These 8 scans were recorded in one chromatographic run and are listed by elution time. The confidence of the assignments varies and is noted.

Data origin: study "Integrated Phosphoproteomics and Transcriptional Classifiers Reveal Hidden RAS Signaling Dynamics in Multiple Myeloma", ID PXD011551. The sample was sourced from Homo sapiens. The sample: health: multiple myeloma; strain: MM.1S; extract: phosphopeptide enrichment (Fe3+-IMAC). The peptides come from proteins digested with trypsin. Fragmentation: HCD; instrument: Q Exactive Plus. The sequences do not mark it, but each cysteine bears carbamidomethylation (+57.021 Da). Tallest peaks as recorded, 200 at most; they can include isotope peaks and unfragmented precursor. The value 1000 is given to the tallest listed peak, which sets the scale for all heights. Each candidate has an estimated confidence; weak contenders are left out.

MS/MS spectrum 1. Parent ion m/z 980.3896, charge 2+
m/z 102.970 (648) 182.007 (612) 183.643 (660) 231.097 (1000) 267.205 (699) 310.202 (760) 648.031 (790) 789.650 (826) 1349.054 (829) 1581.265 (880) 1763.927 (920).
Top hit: TEES[Phospho]PASDEAGEKEAKSD (20%); or TEESPASDEAGEKEAKS[Phospho]D (20%); or TEESPAS[Phospho]DEAGEKEAKSD (15%)
The fragments leave the site open.
Peaks accounted for, assuming the first: b2 at 231.10

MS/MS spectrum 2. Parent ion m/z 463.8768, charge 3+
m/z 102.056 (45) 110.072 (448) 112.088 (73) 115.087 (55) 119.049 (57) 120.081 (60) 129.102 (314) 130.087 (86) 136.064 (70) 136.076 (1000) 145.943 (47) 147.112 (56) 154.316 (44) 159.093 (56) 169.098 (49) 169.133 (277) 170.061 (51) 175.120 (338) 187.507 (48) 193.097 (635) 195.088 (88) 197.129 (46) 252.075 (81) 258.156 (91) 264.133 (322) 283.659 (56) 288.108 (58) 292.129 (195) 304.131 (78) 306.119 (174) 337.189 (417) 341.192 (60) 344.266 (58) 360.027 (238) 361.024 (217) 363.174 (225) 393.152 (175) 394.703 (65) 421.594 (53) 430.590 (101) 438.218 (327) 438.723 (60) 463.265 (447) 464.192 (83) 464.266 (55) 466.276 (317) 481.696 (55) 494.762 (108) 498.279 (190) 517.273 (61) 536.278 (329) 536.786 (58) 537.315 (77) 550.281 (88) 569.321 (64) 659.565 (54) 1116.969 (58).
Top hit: GYT[Phospho]ISDSAPSRR (99%)
Monoisotopic mass: 1388.6086 Da | Source protein: Tuberin (TSC2, P49815) | Stretches of unproven order: G1-T3, S7-A8, P9-R11
Peaks accounted for: Imm-R-NH3 at 112.09 | Imm-Y at 136.08 | int AP at 169.10 | y1 at 175.12 | a2 at 193.10 | y4^2 at 258.16 | b3-H3PO4 at 304.13 | y6^2 at 337.19 | int PSR at 341.19 | y7^2 at 394.70 | y8^2 at 438.22 | y8^2 isotope at 438.72 | y9^2 at 494.76 | y4-NH3 at 498.28 | y10-H3PO4^2 at 536.28 | y5-NH3 at 569.32

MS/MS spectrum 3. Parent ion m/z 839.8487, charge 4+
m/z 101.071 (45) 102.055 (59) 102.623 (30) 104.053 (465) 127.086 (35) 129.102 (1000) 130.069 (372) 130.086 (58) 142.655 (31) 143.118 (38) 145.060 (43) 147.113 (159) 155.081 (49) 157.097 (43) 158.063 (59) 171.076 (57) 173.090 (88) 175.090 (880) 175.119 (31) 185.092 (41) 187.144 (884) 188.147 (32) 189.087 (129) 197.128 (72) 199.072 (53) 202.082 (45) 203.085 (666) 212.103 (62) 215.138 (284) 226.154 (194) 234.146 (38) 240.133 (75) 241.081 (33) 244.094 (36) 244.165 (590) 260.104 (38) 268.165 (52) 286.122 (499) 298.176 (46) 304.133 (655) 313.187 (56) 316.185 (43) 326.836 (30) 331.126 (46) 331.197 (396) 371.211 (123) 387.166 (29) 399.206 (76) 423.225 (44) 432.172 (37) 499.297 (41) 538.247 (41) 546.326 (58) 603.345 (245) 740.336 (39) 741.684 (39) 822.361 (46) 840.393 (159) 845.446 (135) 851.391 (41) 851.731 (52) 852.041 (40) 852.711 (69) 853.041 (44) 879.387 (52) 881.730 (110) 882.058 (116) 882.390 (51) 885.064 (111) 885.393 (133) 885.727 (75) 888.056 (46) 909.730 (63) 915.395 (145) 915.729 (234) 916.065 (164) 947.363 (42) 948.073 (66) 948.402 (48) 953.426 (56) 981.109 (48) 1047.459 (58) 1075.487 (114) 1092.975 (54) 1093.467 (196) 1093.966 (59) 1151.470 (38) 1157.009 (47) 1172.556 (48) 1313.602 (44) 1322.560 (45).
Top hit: MATLTS[Phospho]GGEKPNKDLES[Phospho]CSDDDNQGSKSPK (35%); or MATLTS[Phospho]GGEKPNKDLESCS[Phospho]DDDNQGSKSPK (20%); or MATLT[Phospho]SGGEKPNKDLES[Phospho]CSDDDNQGSKSPK (10%); or MATLTSGGEKPNKDLES[Phospho]CS[Phospho]DDDNQGSKSPK (10%)
The fragments leave the site open.
Peaks accounted for, assuming the first: Imm-Q at 101.07 | Imm-E at 102.06 | Imm-M at 104.05 | y1-H2O at 129.10 | y1-NH3 at 130.09 | int GS at 145.06 | y1 at 147.11 | int AT-H2O at 155.08 | y3-H2O^2 at 157.10 | int AT at 173.09 | a2 at 175.09 | int SP at 185.09 | int TL-CO at 187.14 | int TL-CO isotope at 188.15 | int TL-H2O at 197.13 | b2 at 203.09 | int PN at 212.10 | int TL at 215.14 | y2-H2O at 226.15 | int GGE at 244.09 | y2 at 244.17 | b3-H2O at 286.12 | int TLT-H2O at 298.18 | b3 at 304.13 | y3-H2O at 313.19 | int TLT at 316.19 | y3 at 331.20 | b4-H2O at 399.21 | y8^2 at 423.23 | y10^2 at 538.25 | y5 at 546.33 | y6 at 603.35 | y8 at 845.45 | y10 at 1075.49

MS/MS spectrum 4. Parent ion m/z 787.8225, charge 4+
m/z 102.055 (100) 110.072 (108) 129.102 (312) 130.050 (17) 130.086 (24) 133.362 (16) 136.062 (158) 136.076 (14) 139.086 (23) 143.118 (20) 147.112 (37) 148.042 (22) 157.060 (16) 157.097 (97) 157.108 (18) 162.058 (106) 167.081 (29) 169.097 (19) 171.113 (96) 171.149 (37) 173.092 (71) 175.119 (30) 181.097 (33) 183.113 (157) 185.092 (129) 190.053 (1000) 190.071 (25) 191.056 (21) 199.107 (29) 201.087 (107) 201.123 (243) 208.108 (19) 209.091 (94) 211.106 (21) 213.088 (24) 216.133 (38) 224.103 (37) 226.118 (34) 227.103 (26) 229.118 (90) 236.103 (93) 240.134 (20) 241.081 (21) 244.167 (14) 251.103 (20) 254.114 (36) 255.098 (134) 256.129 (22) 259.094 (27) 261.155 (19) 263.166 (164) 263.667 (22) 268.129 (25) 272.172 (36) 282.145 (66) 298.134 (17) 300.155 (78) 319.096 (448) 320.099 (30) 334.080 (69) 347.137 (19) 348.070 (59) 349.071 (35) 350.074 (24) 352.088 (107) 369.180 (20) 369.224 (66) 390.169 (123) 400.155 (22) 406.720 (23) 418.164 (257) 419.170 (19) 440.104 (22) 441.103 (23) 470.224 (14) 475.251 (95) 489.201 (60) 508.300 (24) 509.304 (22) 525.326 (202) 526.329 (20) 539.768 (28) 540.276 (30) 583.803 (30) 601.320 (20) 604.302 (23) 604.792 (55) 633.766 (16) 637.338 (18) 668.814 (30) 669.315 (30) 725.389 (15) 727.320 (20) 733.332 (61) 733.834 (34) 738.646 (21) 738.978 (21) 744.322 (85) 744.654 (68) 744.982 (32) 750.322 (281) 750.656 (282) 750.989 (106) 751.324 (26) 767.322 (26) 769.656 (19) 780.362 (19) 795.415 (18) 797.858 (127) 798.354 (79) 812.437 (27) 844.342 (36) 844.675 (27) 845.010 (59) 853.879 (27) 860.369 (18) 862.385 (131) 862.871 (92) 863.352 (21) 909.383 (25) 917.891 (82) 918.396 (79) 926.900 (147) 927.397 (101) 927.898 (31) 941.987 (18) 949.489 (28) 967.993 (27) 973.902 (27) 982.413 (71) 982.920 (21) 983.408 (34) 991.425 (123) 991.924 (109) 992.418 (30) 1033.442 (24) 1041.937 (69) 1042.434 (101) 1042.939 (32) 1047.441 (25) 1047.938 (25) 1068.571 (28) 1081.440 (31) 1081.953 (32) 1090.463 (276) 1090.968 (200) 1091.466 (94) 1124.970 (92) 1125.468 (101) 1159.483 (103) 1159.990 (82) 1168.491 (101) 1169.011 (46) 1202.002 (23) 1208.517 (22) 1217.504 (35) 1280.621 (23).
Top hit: [Acetyl]-M[Oxidation]EVAEPSS[Phospho]PTEEEEEEEEHSAEPRPR (90%); or [Acetyl]-M[Oxidation]EVAEPS[Phospho]SPTEEEEEEEEHSAEPRPR (5%)
The fragments leave the site open.
Monoisotopic mass: 3147.2500 Da | Source protein: BRISC and BRCA1-A complex member 1 (BABAM1, Q9NWV8) | Stretches of unproven order: P6-S8, S20-E22, P23-R24
Peaks accounted for, assuming the first: Imm-E at 102.06 | Imm-H at 110.07 | int VA-CO at 143.12 | int PS-CO at 157.10 | y1-H2O at 157.11 | a1 at 162.06 | int PS-H2O at 167.08 | int VA at 171.11 | int AE-CO at 173.09 | y1 at 175.12 | int PT-H2O at 181.10 | int PS at 185.09 | b1 at 190.05 | b1 isotope at 191.06 | int PT at 199.11 | int AE at 201.09 | int EV-CO at 201.12 | int EP-H2O at 209.09 | int EV-H2O at 211.11 | int EP at 227.10 | int EV at 229.12 | int EE-H2O at 241.08 | b2-CH4SO at 255.10 | int EE at 259.09 | y4^2 at 263.17 | y4^2 isotope at 263.67 | y2 at 272.17 | int EVA-H2O at 282.15 | int EVA at 300.16 | b2 at 319.10 | b2 isotope at 320.10 | int PSS[Phospho]-H2O at 334.08 | int PSS[Phospho] at 352.09 | a3 at 390.17 | b3-H2O at 400.16 | y7^2 at 406.72 | b3 at 418.16 | b3 isotope at 419.17 | y8^2 at 475.25 | b4 at 489.20 | y4-NH3 at 508.30 | y4 at 525.33 | y4 isotope at 526.33 | y9^2 at 539.77 | y5-NH3 at 637.34 | y11^2 at 668.81 | y11^2 isotope at 669.32 | y18^3 at 727.32 | y12^2 at 733.33 | y12^2 isotope at 733.83 | y7-NH3 at 795.42 | y13^2 at 797.86 | y13^2 isotope at 798.35 | y7 at 812.44 | y21^3 at 844.34 | y21^3 isotope at 844.68 | y21^3 2nd isotope at 845.01 | y14^2 at 862.39 | y15-H2O^2 at 917.89 | y15-H2O^2 isotope at 918.40 | y15^2 at 926.90 | y15^2 isotope at 927.40 | y15^2 2nd isotope at 927.90 | y8 at 949.49 | y16-H2O^2 at 982.41 | y16-H2O^2 isotope at 982.92 | y16^2 at 991.43 | y16^2 isotope at 991.92 | y16^2 2nd isotope at 992.42 | y17-NH3^2 at 1033.44 | y17^2 at 1041.94 | y17^2 isotope at 1042.43 | y17^2 2nd isotope at 1042.94 | y18^2 at 1090.46 | y18^2 isotope at 1090.97 | y18^2 2nd isotope at 1091.47 | y19-H3PO4^2 at 1124.97 | y19-H3PO4^2 isotope at 1125.47 | y20-H3PO4^2 at 1168.49

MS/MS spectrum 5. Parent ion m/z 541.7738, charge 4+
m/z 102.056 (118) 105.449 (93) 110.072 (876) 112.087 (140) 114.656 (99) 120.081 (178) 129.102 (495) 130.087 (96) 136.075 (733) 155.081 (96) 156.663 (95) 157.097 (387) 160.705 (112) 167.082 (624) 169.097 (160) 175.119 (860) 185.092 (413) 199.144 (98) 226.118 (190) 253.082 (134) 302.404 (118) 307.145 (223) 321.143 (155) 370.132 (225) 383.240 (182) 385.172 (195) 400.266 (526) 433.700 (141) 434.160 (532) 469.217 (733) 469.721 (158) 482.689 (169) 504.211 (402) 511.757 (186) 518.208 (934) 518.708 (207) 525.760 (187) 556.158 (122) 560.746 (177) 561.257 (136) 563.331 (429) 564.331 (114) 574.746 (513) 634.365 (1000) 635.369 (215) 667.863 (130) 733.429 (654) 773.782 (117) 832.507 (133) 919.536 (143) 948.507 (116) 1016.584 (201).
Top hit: RYS[Phospho]DHAGPAIPSVVAYPKR (99%)
Monoisotopic mass: 2163.0626 Da | Source protein: MAP/microtubule affinity-regulating kinase 3 (MARK3, P27448) | Stretches of unproven order: R1-H5, A6-G7, P17-K18
Peaks accounted for: Imm-H at 110.07 | Imm-R-NH3 at 112.09 | Imm-Y at 136.08 | int GP at 155.08 | int PS-CO at 157.10 | int PS-H2O at 167.08 | int PA at 169.10 | y1 at 175.12 | int PS at 185.09 | int VV at 199.14 | int AGP at 226.12 | b5-H3PO4^2 at 321.14 | b5^2 at 370.13 | y3-NH3 at 383.24 | b7-H3PO4^2 at 385.17 | y3 at 400.27 | b8-H3PO4^2 at 433.70 | b7^2 at 434.16 | b9-H3PO4^2 at 469.22 | b9-H3PO4^2 isotope at 469.72 | b8^2 at 482.69 | b9^2 at 518.21 | b9^2 isotope at 518.71 | b10-H3PO4^2 at 525.76 | y4 at 563.33 | y4 isotope at 564.33 | b10^2 at 574.75 | y5 at 634.37 | y5 isotope at 635.37 | y6 at 733.43 | y7 at 832.51 | y8 at 919.54 | y9 at 1016.58

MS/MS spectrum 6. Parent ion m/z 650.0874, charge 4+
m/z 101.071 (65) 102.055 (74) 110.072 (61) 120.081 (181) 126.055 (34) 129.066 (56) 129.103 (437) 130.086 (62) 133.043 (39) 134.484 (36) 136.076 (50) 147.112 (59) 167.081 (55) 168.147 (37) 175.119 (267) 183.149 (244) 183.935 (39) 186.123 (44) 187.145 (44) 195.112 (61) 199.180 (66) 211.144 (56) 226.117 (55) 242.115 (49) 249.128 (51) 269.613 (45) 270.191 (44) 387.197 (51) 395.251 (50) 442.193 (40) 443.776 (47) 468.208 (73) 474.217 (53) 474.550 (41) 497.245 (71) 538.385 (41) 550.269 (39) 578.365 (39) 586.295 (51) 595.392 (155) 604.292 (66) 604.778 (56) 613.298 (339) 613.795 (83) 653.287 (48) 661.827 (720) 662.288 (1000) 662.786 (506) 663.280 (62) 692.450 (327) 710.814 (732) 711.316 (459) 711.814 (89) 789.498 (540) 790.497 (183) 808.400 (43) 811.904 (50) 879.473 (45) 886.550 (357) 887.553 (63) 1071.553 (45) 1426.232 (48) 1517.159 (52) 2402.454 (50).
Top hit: RLSSSES[Phospho]PQRDPPPPPPPPPLLR (60%); or RLS[Phospho]SSESPQRDPPPPPPPPPLLR (15%); or RLSSS[Phospho]ESPQRDPPPPPPPPPLLR (10%); or RLSS[Phospho]SESPQRDPPPPPPPPPLLR (10%)
The fragments leave the site open.
Source protein: Testis-specific Y-encoded-like protein 2 (TSPYL2, Q9H2G4)
Peaks accounted for, assuming the first: Imm-Q at 101.07 | Imm-E at 102.06 | y1 at 175.12 | int PL-CO at 183.15 | int PP at 195.11 | int PL at 211.14 | int PQ at 226.12 | b2 at 270.19 | y7^2 at 395.25 | y8^2 at 443.78 | b12^3 at 474.22 | b12^3 isotope at 474.55 | int PQRD at 497.25 | y5-NH3 at 578.37 | y5 at 595.39 | b10^2 at 604.78 | b11-H3PO4^2 at 613.30 | b11-H3PO4^2 isotope at 613.80 | b11-H2O^2 at 653.29 | b12-H3PO4^2 at 661.83 | b11^2 at 662.29 | b11^2 isotope at 662.79 | y6 at 692.45 | b12^2 at 710.81 | b12^2 isotope at 711.32 | b12^2 2nd isotope at 711.81 | y7 at 789.50 | y7 isotope at 790.50 | b22^3 at 808.40 | y8 at 886.55 | y8 isotope at 887.55

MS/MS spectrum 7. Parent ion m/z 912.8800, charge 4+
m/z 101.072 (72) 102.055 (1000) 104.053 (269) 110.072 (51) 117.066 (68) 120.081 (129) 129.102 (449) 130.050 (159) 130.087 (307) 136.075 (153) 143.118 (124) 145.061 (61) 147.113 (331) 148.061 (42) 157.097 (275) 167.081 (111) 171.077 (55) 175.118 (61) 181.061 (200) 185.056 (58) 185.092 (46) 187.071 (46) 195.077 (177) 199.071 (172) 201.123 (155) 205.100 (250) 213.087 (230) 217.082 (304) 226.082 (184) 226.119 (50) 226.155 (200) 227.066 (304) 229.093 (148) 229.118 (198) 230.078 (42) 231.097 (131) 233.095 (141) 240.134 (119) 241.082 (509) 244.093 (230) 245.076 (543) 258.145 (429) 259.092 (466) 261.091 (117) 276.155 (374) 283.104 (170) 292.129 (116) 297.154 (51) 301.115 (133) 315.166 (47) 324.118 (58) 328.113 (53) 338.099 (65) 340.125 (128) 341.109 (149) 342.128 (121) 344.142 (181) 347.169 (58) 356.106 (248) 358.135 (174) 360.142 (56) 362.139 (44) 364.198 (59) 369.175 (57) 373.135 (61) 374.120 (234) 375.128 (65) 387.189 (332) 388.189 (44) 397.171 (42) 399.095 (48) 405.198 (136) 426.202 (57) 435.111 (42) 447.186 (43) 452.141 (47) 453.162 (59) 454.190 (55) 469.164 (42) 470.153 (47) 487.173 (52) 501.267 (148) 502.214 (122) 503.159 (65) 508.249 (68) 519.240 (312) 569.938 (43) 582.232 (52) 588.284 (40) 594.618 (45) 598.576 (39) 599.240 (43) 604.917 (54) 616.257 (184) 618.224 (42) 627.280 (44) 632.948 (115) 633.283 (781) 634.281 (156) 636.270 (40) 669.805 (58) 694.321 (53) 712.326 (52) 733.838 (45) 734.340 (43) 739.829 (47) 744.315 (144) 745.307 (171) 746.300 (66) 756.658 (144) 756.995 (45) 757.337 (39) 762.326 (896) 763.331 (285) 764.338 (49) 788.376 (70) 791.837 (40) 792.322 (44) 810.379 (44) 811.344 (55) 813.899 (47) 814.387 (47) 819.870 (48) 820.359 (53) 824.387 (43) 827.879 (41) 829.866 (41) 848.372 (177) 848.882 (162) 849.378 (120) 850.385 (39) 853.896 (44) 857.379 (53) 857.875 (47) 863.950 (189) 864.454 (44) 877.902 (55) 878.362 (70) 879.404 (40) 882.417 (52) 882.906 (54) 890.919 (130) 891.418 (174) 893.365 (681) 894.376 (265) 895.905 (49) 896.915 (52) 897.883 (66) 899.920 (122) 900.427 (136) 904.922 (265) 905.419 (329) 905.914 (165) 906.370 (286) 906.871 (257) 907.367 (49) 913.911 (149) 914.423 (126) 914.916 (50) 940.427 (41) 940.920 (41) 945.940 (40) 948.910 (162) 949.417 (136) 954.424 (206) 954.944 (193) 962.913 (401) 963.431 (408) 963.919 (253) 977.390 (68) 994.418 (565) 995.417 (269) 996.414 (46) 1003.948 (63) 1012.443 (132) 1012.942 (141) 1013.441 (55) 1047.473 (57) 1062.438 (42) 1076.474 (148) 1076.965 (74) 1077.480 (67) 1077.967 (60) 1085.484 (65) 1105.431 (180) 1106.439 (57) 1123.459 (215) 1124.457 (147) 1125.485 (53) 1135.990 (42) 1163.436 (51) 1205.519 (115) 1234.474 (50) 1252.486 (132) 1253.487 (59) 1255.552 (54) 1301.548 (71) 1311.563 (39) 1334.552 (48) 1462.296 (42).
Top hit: SGSS[Phospho]PKWTHDKYQGDGIVEDEEETMENNEEK (75%); or SGS[Phospho]SPKWTHDKYQGDGIVEDEEETMENNEEK (15%)
The fragments leave the site open.
Source protein: Bcl-2-associated transcription factor 1 (BCLAF1, Q9NYF8)
Peaks accounted for, assuming the first: Imm-Q at 101.07 | Imm-E at 102.06 | Imm-M at 104.05 | Imm-H at 110.07 | a2 at 117.07 | y1-H2O at 129.10 | y1-NH3 at 130.09 | Imm-Y at 136.08 | b2 at 145.06 | y1 at 147.11 | int GDG at 230.08 | y2-H2O at 258.15 | y2 at 276.16 | b4-H3PO4 at 301.12 | int ENN-H2O at 340.13 | int EET-H2O at 342.13 | int VED at 344.14 | int EDE-H2O at 356.11 | int ENN at 358.14 | int EET at 360.14 | int ETM at 362.14 | int NEE at 373.14 | int EDE at 374.12 | y3-H2O at 387.19 | y3-H2O isotope at 388.19 | b4 at 399.10 | y3 at 405.20 | y7^2 at 447.19 | y4-NH3 at 502.21 | int EDEE at 503.16 | y4 at 519.24 | b10^2 at 582.23 | y5-NH3 at 616.26 | y5 at 633.28 | y5 isotope at 634.28 | y6-H2O at 744.32 | b20^3 at 756.66 | b20^3 isotope at 757.00 | y6 at 762.33 | y6 isotope at 763.33 | y6 2nd isotope at 764.34 | b13^2 at 791.84 | b14-H2O^2 at 811.34 | b16-H3PO4^2 at 857.38 | b16-H3PO4^2 isotope at 857.88 | y7 at 893.37 | y7 isotope at 894.38 | b16^2 at 906.37 | b16^2 isotope at 906.87 | b16^2 2nd isotope at 907.37 | b17^2 at 962.91 | y8-NH3 at 977.39 | y8 at 994.42 | y8 isotope at 995.42 | y8 2nd isotope at 996.41 | b18^2 at 1012.44 | b18^2 isotope at 1012.94 | b18^2 2nd isotope at 1013.44 | y9 at 1123.46 | y9 isotope at 1124.46 | b20-H2O^2 at 1125.49

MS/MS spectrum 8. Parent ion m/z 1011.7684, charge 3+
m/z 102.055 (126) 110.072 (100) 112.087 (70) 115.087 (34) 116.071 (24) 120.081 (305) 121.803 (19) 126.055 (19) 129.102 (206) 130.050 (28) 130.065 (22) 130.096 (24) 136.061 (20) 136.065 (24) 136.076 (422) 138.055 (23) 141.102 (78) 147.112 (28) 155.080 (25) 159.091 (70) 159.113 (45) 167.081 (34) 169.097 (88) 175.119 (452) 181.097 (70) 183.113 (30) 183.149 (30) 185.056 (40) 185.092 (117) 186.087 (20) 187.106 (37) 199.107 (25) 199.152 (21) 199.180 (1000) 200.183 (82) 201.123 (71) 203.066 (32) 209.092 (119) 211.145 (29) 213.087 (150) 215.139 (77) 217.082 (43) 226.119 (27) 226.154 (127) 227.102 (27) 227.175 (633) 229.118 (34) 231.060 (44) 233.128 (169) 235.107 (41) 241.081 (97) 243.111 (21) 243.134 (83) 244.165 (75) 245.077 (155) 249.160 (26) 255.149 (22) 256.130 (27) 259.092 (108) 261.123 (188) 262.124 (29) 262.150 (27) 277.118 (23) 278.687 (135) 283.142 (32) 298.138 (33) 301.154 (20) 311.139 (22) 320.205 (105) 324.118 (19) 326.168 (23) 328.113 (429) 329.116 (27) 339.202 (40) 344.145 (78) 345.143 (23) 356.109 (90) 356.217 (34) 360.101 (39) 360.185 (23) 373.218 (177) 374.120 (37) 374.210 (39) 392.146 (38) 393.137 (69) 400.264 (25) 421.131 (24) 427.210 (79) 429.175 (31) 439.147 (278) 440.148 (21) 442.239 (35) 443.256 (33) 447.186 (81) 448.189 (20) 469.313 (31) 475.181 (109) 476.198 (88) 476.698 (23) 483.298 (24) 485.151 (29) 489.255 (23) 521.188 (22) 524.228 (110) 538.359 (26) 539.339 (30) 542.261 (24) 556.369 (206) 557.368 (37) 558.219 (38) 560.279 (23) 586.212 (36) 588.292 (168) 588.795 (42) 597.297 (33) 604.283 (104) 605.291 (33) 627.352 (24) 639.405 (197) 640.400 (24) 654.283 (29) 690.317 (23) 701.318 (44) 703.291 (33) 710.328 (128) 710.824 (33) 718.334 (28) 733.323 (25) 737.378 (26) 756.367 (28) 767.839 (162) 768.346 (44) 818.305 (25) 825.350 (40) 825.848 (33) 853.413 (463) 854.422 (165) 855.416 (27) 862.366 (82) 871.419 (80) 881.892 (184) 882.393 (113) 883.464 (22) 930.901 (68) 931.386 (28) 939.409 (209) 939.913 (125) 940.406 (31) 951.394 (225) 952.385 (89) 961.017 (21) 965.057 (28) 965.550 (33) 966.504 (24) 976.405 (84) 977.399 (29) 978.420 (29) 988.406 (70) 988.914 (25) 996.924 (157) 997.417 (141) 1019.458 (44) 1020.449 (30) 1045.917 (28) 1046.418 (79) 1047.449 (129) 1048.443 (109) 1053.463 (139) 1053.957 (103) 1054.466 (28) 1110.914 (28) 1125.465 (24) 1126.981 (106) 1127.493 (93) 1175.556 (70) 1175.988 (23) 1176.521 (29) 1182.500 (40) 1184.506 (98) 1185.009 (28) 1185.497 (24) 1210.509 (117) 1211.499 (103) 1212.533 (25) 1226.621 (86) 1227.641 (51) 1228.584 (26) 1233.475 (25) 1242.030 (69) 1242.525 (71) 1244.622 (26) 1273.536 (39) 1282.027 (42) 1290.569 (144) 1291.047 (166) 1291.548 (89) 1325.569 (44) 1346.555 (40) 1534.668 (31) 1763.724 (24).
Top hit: ILEPDDFLDDLDDEDYEEDT[Phospho]PKRR (99%)
Monoisotopic mass: 3032.2812 Da | Source protein: Zinc finger protein ubi-d4 (DPF2, Q92785) | Stretches of unproven order: P4-D6, F7-L8, D10-D15, Y16-D19, P21-R23
Peaks accounted for: Imm-E at 102.06 | Imm-R-NH3 at 112.09 | Imm-F at 120.08 | Imm-Y at 136.08 | y1 at 175.12 | int PD-CO at 185.09 | int EP-CO at 199.11 | a2 at 199.18 | a2 isotope at 200.18 | int LD-CO at 201.12 | int DD-CO at 203.07 | int EP-H2O at 209.09 | int PD at 213.09 | int LE-CO at 215.14 | int DE-CO at 217.08 | int PK at 226.15 | int EP at 227.10 | b2 at 227.18 | int LD at 229.12 | int DD at 231.06 | int EE-H2O at 241.08 | int LE at 243.13 | int DE at 245.08 | int EE at 259.09 | y4^2 at 278.69 | y5-H3PO4^2 at 320.21 | int PDD at 328.11 | int PDD isotope at 329.12 | int LDD at 344.15 | int EED-H2O at 356.11 | b3 at 356.22 | int DDE at 360.10 | y5-H2O^2 at 360.19 | int EED at 374.12 | y7-H3PO4^2 at 442.24 | int PDDF at 475.18 | y4-H2O at 538.36 | y4-NH3 at 539.34 | y4 at 556.37 | y4 isotope at 557.37 | y9-H3PO4^2 at 588.29 | y9-H3PO4^2 isotope at 588.80 | y5-H3PO4 at 639.41 | int PDDFLD at 703.29 | y11-H3PO4^2 at 710.33 | y11-H3PO4^2 isotope at 710.82 | y5 at 737.38 | y12-H3PO4^2 at 767.84 | y12-H3PO4^2 isotope at 768.35 | y13-H3PO4^2 at 825.35 | y13-H3PO4^2 isotope at 825.85 | y14-H3PO4^2 at 881.89 | y14-H3PO4^2 isotope at 882.39 | y7-H3PO4 at 883.46 | y15-H3PO4^2 at 939.41 | y15-H3PO4^2 isotope at 939.91 | y15-H3PO4^2 2nd isotope at 940.41 | y15^2 at 988.41 | y15^2 isotope at 988.91 | y16-H3PO4^2 at 996.92 | y16^2 at 1045.92 | y17-H3PO4^2 at 1053.46 | y17-H3PO4^2 isotope at 1053.96 | y17-H3PO4^2 2nd isotope at 1054.47 | y18^2 at 1175.99 | y19-H3PO4^2 at 1184.51 | y19-H3PO4^2 isotope at 1185.01 | y20-H3PO4^2 at 1242.03 | y20-H3PO4^2 isotope at 1242.53 | y9 at 1273.54 | y20-H2O^2 at 1282.03 | y21-H3PO4^2 at 1290.57 | y12-H3PO4 at 1534.67